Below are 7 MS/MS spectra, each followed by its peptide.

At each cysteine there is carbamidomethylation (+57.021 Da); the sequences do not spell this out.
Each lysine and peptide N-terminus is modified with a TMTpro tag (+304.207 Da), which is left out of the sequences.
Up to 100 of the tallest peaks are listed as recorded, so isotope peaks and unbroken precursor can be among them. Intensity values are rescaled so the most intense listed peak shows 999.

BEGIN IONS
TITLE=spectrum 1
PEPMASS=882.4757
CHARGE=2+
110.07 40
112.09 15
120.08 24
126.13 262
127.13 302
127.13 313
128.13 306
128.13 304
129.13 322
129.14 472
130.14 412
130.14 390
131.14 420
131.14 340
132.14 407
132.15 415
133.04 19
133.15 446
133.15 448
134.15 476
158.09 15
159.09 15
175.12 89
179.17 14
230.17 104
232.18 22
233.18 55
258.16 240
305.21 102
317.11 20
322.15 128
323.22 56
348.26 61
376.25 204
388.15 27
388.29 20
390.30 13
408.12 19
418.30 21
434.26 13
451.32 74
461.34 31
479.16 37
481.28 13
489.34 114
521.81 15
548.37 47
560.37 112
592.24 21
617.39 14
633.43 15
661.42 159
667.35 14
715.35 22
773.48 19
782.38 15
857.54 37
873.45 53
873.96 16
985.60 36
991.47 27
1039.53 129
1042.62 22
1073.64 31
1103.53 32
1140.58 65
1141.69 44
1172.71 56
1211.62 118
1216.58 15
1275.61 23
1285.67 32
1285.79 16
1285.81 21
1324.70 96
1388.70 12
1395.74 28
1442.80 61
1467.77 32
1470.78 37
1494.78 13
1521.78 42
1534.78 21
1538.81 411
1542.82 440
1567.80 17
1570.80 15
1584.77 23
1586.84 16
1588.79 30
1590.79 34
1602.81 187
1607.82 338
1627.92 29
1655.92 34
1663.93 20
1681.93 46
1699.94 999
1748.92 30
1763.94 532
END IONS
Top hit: AIATPVQGVWDM[Oxidation]R, probability 0.99
Error: +0.4 ppm
Explained intensity: 69%
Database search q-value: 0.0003
Explained peaks: 112.09: imm(R-NH3) | 126.13: tag reporter | 127.13: tag reporter | 127.13: tag reporter | 128.13: tag reporter | 128.13: tag reporter | 129.13: tag reporter | 129.14: tag reporter | 130.14: tag reporter | 130.14: tag reporter | 131.14: tag reporter | 131.14: tag reporter | 132.14: tag reporter | 132.15: tag reporter | 133.15: tag reporter | 133.15: tag reporter | 134.15: tag reporter | 158.09: y1-NH3 | 159.09: imm(W) | 175.12: y1 | 258.16: y2-CH4SO | 305.21: intact tag | 322.15: y2 | 348.26: a1 | 376.25: b1 | 461.34: a2 | 489.34: b2 | 560.37: b3 | 633.43: a4 | 661.42: b4 | 715.35: y6-CH4SO | 857.54: b6 | 873.96: p-NH3 2+ | 985.60: b7 | 1039.53: y9-CH4SO | 1042.62: b8 | 1103.53: y9 | 1140.58: y10-CH4SO | 1141.69: b9 | 1211.62: y11-CH4SO | 1275.61: y11 | 1324.70: y12-CH4SO | 1388.70: y12 | 1442.80: b11 | 1763.94: p

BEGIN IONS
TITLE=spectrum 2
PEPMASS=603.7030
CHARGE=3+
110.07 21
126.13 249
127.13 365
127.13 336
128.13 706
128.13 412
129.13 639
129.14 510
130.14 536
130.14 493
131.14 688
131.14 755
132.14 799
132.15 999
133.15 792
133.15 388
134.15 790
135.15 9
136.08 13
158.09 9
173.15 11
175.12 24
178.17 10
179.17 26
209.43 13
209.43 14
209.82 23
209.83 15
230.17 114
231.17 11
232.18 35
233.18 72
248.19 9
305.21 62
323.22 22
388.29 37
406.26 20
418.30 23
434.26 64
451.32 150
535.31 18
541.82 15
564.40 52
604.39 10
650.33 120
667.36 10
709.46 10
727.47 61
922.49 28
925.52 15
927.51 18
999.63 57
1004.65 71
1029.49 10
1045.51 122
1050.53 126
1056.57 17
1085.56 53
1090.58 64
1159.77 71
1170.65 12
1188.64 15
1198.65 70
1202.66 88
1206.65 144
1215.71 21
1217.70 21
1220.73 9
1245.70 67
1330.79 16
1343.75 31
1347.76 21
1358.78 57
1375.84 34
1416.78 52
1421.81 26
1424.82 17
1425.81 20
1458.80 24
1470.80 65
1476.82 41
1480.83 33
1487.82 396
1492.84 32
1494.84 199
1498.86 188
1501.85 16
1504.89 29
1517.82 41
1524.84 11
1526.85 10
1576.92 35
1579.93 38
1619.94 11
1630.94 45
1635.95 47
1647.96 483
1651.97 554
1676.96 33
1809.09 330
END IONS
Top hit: ETDKYIK, probability 0.90
Error: +0.4 ppm
Explained intensity: 73%
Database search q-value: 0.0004
Explained peaks: 126.13: tag reporter | 127.13: tag reporter | 127.13: tag reporter | 128.13: tag reporter | 128.13: tag reporter | 129.13: tag reporter | 129.14: tag reporter | 130.14: tag reporter | 130.14: tag reporter | 131.14: tag reporter | 131.14: tag reporter | 132.14: tag reporter | 132.15: tag reporter | 133.15: tag reporter | 133.15: tag reporter | 134.15: tag reporter | 135.15: tag reporter | 136.08: imm(Y) | 305.21: intact tag | 406.26: a1 | 434.26: b1 | 451.32: y1 | 535.31: b2 | 541.82: b4 2+ | 564.40: y2 | 650.33: b3 | 709.46: y3-H2O | 727.47: y3 | 1159.77: y4 | 1217.70: a5 | 1245.70: b5 | 1330.79: a6 | 1358.78: b6 | 1375.84: y6 | 1809.09: p

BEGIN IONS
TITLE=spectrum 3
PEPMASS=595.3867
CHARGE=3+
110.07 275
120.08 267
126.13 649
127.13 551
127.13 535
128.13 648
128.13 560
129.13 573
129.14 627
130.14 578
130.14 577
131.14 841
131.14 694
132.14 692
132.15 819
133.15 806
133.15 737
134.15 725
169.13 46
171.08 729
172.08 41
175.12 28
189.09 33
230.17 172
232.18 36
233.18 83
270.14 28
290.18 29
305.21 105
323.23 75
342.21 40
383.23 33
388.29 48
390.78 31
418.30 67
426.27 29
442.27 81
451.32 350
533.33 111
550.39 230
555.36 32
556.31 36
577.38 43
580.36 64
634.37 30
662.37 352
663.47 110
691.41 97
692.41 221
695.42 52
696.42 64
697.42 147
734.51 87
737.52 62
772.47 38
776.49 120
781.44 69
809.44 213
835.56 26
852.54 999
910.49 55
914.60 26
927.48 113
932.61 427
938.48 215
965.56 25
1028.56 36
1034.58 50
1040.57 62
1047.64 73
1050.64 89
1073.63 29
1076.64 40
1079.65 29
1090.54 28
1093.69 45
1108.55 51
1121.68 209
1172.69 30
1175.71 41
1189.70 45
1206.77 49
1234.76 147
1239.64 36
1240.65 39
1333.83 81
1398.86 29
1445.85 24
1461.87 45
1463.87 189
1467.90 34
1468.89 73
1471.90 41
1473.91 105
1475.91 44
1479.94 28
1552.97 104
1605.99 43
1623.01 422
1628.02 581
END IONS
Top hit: KDPTAIVK, probability 0.99
Error: -0.4 ppm
Explained intensity: 68%
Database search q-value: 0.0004
Explained peaks: 126.13: tag reporter | 127.13: tag reporter | 127.13: tag reporter | 128.13: tag reporter | 128.13: tag reporter | 129.13: tag reporter | 129.14: tag reporter | 130.14: tag reporter | 130.14: tag reporter | 131.14: tag reporter | 131.14: tag reporter | 132.14: tag reporter | 132.15: tag reporter | 133.15: tag reporter | 133.15: tag reporter | 134.15: tag reporter | 270.14: internal PTA | 305.21: intact tag | 383.23: internal PTAI | 451.32: y1 | 550.39: y2 | 663.47: y3 | 734.51: y4 | 737.52: b1 | 835.56: y5 | 852.54: b2 | 914.60: y6-H2O | 932.61: y6 | 1047.64: y7 | 1050.64: b4 | 1093.69: a5 | 1121.68: b5 | 1206.77: a6 | 1234.76: b6 | 1333.83: b7

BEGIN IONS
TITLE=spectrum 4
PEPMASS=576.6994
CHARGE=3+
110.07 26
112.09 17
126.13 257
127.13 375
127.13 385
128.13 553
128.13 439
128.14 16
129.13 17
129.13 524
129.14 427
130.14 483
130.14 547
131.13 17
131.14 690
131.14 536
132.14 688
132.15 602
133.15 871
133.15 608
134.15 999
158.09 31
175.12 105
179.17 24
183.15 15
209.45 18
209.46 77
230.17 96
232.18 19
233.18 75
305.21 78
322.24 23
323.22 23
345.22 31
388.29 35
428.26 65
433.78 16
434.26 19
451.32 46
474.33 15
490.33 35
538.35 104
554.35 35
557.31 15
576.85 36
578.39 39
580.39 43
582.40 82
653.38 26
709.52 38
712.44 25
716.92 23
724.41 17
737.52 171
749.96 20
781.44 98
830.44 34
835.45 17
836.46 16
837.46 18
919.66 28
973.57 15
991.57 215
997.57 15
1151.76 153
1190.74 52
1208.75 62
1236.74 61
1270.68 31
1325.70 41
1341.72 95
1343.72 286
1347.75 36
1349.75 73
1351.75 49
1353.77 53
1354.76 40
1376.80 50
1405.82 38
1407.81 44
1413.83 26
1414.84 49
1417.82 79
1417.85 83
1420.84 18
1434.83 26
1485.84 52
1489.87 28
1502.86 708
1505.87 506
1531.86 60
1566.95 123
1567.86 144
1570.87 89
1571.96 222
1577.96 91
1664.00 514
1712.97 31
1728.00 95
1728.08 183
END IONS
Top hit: KPIGADSK, probability 0.90
Error: +0.0 ppm
Explained intensity: 66%
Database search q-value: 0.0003
Explained peaks: 126.13: tag reporter | 127.13: tag reporter | 127.13: tag reporter | 128.13: tag reporter | 128.13: tag reporter | 128.14: tag reporter | 129.13: tag reporter | 129.13: tag reporter | 129.14: tag reporter | 130.14: tag reporter | 130.14: tag reporter | 131.13: tag reporter | 131.14: tag reporter | 131.14: tag reporter | 132.14: tag reporter | 132.15: tag reporter | 133.15: tag reporter | 133.15: tag reporter | 134.15: tag reporter | 305.21: intact tag | 451.32: y1 | 474.33: b3 2+ | 538.35: y2 | 653.38: y3 | 709.52: a1 | 724.41: y4 | 737.52: b1 | 781.44: y5 | 919.66: a3 | 973.57: y7-H2O | 991.57: y7 | 1190.74: b6 | 1728.08: p

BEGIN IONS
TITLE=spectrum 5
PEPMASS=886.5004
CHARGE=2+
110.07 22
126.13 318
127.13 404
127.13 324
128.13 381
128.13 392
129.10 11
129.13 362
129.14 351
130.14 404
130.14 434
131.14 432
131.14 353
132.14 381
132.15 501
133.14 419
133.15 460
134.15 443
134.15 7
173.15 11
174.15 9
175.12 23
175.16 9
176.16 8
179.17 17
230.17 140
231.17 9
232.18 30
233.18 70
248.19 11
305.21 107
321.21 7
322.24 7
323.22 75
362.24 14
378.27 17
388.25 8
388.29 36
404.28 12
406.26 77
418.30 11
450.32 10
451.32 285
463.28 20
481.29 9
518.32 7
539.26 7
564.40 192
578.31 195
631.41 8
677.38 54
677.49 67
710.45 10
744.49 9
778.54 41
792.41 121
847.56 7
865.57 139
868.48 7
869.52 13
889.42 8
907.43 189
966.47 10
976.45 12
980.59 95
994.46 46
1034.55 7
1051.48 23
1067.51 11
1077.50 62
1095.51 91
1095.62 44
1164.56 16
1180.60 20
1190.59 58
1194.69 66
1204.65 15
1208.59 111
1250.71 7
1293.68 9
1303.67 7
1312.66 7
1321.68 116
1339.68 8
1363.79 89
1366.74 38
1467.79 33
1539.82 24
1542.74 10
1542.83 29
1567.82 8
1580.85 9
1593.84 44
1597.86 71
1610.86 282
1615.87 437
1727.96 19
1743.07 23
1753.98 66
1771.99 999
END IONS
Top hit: TGDVDDSTILK, probability 0.99
Error: +0.1 ppm
Explained intensity: 84%
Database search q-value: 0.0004
Explained peaks: 126.13: tag reporter | 127.13: tag reporter | 127.13: tag reporter | 128.13: tag reporter | 128.13: tag reporter | 129.13: tag reporter | 129.14: tag reporter | 130.14: tag reporter | 130.14: tag reporter | 131.14: tag reporter | 131.14: tag reporter | 132.14: tag reporter | 132.15: tag reporter | 133.14: tag reporter | 133.15: tag reporter | 134.15: tag reporter | 134.15: tag reporter | 305.21: intact tag | 378.27: a1 | 406.26: b1 | 451.32: y1 | 463.28: b2 | 564.40: y2 | 578.31: b3 | 677.38: b4 | 677.49: y3 | 778.54: y4 | 792.41: b5 | 847.56: y5-H2O | 865.57: y5 | 889.42: b6-H2O | 907.43: b6 | 966.47: a7 | 976.45: b7-H2O | 980.59: y6 | 994.46: b7 | 1067.51: a8 | 1077.50: b8-H2O | 1095.51: b8 | 1095.62: y7 | 1180.60: a9 | 1190.59: b9-H2O | 1194.69: y8 | 1208.59: b9 | 1293.68: a10 | 1303.67: b10-H2O | 1321.68: b10 | 1366.74: y10 | 1771.99: p

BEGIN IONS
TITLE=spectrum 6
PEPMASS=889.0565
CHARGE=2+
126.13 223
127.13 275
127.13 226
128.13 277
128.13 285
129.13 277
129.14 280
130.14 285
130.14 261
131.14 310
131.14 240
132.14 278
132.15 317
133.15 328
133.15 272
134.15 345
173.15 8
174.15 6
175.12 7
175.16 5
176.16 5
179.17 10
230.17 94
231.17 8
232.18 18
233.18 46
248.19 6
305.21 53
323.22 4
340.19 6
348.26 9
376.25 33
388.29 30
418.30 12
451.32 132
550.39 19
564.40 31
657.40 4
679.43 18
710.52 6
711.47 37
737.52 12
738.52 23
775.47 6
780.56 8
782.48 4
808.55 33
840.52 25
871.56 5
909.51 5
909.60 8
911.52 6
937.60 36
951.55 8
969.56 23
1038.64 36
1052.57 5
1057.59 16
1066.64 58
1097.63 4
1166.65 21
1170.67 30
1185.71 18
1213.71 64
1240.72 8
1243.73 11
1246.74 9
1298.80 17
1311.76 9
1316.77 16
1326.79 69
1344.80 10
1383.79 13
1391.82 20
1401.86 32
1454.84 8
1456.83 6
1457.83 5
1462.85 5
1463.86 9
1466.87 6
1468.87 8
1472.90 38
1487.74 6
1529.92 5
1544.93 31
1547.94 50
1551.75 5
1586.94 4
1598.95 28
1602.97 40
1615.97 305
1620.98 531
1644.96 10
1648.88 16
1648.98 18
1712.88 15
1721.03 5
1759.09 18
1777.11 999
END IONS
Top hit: AKEEFLK, probability 0.99
Error: +1.0 ppm
Explained intensity: 78%
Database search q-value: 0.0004
Explained peaks: 126.13: tag reporter | 127.13: tag reporter | 127.13: tag reporter | 128.13: tag reporter | 128.13: tag reporter | 129.13: tag reporter | 129.14: tag reporter | 130.14: tag reporter | 130.14: tag reporter | 131.14: tag reporter | 131.14: tag reporter | 132.14: tag reporter | 132.15: tag reporter | 133.15: tag reporter | 133.15: tag reporter | 134.15: tag reporter | 305.21: intact tag | 348.26: a1 | 376.25: b1 | 451.32: y1 | 564.40: y2 | 711.47: y3 | 780.56: a2 | 808.55: b2 | 840.52: y4 | 909.60: a3 | 937.60: b3 | 951.55: y5-H2O | 969.56: y5 | 1038.64: a4 | 1066.64: b4 | 1185.71: a5 | 1213.71: b5 | 1298.80: a6 | 1326.79: b6 | 1401.86: y6 | 1777.11: p

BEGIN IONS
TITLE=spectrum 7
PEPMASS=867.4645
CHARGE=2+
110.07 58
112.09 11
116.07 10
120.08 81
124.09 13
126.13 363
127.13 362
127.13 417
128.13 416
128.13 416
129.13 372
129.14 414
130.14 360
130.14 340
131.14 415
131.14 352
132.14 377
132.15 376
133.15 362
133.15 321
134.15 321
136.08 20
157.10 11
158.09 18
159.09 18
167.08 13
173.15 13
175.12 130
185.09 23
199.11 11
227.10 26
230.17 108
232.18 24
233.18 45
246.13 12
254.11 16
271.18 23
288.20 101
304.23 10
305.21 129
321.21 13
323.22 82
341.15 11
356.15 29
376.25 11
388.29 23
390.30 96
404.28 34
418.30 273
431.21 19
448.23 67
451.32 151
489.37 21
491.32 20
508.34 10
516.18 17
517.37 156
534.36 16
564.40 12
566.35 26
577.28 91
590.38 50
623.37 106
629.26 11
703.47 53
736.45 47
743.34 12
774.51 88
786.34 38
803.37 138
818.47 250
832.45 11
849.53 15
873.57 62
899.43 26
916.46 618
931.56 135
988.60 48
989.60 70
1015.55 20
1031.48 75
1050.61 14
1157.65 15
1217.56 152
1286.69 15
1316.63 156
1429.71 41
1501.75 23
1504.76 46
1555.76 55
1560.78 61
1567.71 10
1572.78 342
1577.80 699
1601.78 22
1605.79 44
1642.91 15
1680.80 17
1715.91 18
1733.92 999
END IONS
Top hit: LVWDLPEECIR, probability 0.99
Error: +0.1 ppm
Explained intensity: 77%
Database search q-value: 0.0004
Explained peaks: 112.09: imm(R-NH3) | 126.13: tag reporter | 127.13: tag reporter | 127.13: tag reporter | 128.13: tag reporter | 128.13: tag reporter | 129.13: tag reporter | 129.14: tag reporter | 130.14: tag reporter | 130.14: tag reporter | 131.14: tag reporter | 131.14: tag reporter | 132.14: tag reporter | 132.15: tag reporter | 133.15: tag reporter | 133.15: tag reporter | 134.15: tag reporter | 158.09: y1-NH3 | 159.09: imm(W) | 175.12: y1 | 271.18: y2-NH3 | 288.20: y2 | 305.21: intact tag | 356.15: internal PEE | 390.30: a1 | 418.30: b1 | 431.21: y3-NH3 | 448.23: y3 | 489.37: a2 | 516.18: internal PEEC | 517.37: b2 | 577.28: y4 | 629.26: internal PEECI | 786.34: y6-NH3 | 803.37: y6 | 818.47: b4 | 899.43: y7-NH3 | 916.46: y7 | 931.56: b5 | 1031.48: y8 | 1157.65: b7 | 1217.56: y9 | 1286.69: b8 | 1316.63: y10 | 1733.92: p

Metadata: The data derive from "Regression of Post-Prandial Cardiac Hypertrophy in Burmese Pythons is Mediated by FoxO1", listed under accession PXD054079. Species sampled: Python bivittatus. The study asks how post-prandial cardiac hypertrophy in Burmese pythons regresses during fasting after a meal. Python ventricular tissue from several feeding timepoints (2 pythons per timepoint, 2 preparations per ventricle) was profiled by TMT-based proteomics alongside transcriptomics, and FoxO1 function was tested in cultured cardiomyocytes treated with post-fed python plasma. Digestion: trypsin. The peptides were measured on Q Exactive HF-X. Fragment m/z values are singly charged equivalents where a charge could be assigned, and as recorded otherwise.